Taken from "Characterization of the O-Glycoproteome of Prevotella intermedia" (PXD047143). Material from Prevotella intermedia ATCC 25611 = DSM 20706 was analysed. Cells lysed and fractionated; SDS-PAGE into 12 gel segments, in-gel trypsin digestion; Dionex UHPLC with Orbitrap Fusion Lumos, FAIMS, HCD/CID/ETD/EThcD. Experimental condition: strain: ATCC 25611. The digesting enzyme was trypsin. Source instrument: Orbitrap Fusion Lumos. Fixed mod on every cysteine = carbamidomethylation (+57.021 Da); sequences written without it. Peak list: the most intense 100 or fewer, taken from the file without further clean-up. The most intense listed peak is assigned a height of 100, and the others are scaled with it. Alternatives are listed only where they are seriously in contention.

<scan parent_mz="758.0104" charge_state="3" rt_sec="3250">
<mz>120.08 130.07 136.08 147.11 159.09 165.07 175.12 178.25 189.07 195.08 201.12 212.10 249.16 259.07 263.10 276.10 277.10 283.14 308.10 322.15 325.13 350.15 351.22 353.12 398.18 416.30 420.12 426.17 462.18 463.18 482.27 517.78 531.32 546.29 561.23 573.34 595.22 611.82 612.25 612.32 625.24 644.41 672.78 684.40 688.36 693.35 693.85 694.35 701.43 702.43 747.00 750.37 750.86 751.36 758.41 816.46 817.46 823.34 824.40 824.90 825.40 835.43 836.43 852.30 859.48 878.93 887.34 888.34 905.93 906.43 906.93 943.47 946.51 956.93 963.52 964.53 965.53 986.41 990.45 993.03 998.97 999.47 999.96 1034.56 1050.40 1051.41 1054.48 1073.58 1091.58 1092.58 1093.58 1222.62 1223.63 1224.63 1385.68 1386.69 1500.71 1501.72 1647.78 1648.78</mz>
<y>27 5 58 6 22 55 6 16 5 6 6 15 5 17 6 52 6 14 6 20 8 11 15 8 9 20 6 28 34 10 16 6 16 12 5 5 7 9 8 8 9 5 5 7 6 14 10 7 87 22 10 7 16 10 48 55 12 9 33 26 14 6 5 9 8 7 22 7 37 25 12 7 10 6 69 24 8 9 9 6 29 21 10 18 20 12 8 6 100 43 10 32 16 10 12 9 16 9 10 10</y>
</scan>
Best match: M(+15.99)QWYFDYMGAFDGLDRLK, 0.99
Mods: oxidation on M1
Precursor error: -1.6 ppm
Explained intensity: 83%
Neutral mass: 2271.009 Da
Residues the ladder does not order: M1-Q2, R16-L17
Labelled peaks: 120.08 imm. F | 136.08 imm. Y | 147.11 y1 | 159.09 imm. W | 189.07 MG internal | 212.10 b2-CH4SO | 259.07 b2-NH3 | 263.10 FD internal | 276.10 b2 | 277.10 b2 M+1 | 322.15 WY-CO internal | 350.15 WY internal | 351.22 y6++ | 398.18 b3-CH4SO | 416.30 y3 | 426.17 YFD internal | 462.18 b3 | 463.18 b3 M+1 | 482.27 y8++ | 517.78 y9++ | 531.32 y4 | 546.29 y10++ | 611.82 y11++ | 612.25 WYFD internal | 612.32 y11++ M+1 | 625.24 b4 | 644.41 y5 | 684.40 y6-NH3 | 693.35 y12++ | 693.85 y12++ M+1 | 694.35 y12++ M+2 | 701.43 y6 | 702.43 y6 M+1 | 750.86 y13++ | 751.36 y13++ M+1 | 816.46 y7 | 817.46 y7 M+1 | 823.34 b6-CH4SO | 824.40 y14++ | 824.90 y14++ M+1 | 825.40 y14++ M+2 | 887.34 b6 | 888.34 b6 M+1 | 905.93 y15++ | 906.43 y15++ M+1 | 906.93 y15++ M+2 | 946.51 y8-NH3 | 963.52 y8 | 964.53 y8 M+1 | 965.53 y8 M+2 | 986.41 b7-CH4SO | 990.45 y16-NH3++ | 998.97 y16++ | 999.47 y16++ M+1 | 999.96 y16++ M+2 | 1034.56 y9 | 1050.40 b7 | 1051.41 b7 M+1 | 1054.48 y17-NH3++ | 1073.58 y10-H2O | 1091.58 y10 | 1092.58 y10 M+1 | 1093.58 y10 M+2 | 1222.62 y11 | 1223.63 y11 M+1 | 1224.63 y11 M+2 | 1385.68 y12 | 1386.69 y12 M+1 | 1500.71 y13 | 1501.72 y13 M+1 | 1647.78 y14 | 1648.78 y14 M+1